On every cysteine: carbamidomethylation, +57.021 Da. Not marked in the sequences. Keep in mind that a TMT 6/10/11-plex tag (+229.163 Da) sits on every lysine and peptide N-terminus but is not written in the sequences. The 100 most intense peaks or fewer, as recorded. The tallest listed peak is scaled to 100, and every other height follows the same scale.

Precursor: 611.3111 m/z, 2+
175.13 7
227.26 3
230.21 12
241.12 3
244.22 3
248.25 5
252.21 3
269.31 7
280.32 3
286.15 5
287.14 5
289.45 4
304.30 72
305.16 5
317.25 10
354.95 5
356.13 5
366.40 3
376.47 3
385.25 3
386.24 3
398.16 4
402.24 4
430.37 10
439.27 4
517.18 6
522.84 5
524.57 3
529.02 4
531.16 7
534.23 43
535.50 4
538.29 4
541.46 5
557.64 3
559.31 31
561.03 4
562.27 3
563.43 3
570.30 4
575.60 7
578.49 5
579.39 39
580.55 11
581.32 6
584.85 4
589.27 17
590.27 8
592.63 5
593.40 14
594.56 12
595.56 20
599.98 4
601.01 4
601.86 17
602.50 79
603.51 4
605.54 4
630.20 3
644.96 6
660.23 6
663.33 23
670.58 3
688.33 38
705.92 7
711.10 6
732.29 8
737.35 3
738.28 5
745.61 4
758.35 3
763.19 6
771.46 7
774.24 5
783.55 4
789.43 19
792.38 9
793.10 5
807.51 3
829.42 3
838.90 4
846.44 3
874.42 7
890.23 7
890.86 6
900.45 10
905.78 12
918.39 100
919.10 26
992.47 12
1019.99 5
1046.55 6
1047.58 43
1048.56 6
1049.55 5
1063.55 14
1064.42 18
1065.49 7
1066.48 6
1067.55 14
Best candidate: SLEETEER
Certainty: almost certain
Alternatives: none close
PTMs: only the fixed ones
Calculated monoisotopic mass: 1220.6088 Da
Precursor error: -0.9 ppm
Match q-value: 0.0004
Measured neutral mass: 1220.608 Da
Residues the ladder does not order: none
Peak labels:
- 175.13: y1
- 304.30: y2
- 534.23: y4
- 663.33: y5
- 792.38: y6
- 317.25: b1
- 430.37: b2
- 559.31: b3
- 688.33: b4
- 789.43: b5
- 918.39: b6
- 1047.58: b7
- 286.15: y2-H2O
- 287.14: y2-NH3
- 541.46: b3-H2O
- 771.46: b5-H2O
- 900.45: b6-H2O
- 402.24: a2
- 602.50: parent-H2O^2+
- 1048.56: b7 M+1

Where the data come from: Sampled organism(s): Paratrimastix pyriformis. The digesting enzyme was trypsin. Mass spectrometer Orbitrap Fusion, fragmentation CID. Fragment m/z values are accurate only to about 0.5.